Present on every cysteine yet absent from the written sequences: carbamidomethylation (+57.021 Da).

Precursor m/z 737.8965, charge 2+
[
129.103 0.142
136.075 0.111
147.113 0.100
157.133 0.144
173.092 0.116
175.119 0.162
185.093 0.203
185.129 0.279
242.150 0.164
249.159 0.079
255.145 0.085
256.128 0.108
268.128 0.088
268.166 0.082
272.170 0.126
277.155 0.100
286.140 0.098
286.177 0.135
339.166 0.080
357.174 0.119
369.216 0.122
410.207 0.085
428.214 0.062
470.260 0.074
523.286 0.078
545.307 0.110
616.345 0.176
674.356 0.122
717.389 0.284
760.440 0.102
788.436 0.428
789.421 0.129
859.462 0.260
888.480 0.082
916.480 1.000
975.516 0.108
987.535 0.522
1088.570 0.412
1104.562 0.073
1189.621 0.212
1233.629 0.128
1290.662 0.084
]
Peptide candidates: {"IATTTAGAATAATTPR": "99%"}
Modifications: none | Formula: C61H107N19O23 | Calculated mass: 1473.7787 Da | Precursor mass error: -0.2 ppm | Bond coverage: 11 of 15 | Source protein: Nuclear mitotic apparatus protein 1 (Numa1, F1LW91) | Residues: 2084-2099 | Organism: Rattus norvegicus | Order not fixed by the main ion series: I1-A2, G7-A8, A12-T14
What each peak is: 175.119 y1 | 272.170 y2 | 545.307 y5 | 616.345 y6 | 717.389 y7 | 788.436 y8 | 916.480 y10 | 987.535 y11 | 1088.570 y12 | 1189.621 y13 | 1290.662 y14 | 185.129 b2 | 286.177 b3 | 859.462 b10 | 255.145 y2-NH3 | 268.166 b3-H2O | 369.216 b4-H2O | 470.260 b5-H2O | 157.133 a2 | 173.092 AT internal

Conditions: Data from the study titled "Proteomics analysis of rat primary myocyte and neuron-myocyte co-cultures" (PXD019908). The sample analysed here came from Rattus norvegicus. The sample: material: neonatal cardiomyocyte and sympathetic neuron co-culture cells; treatment: co-culture with sympathetic stellate neurons. Digestion: trypsin. Instrument used: Q Exactive.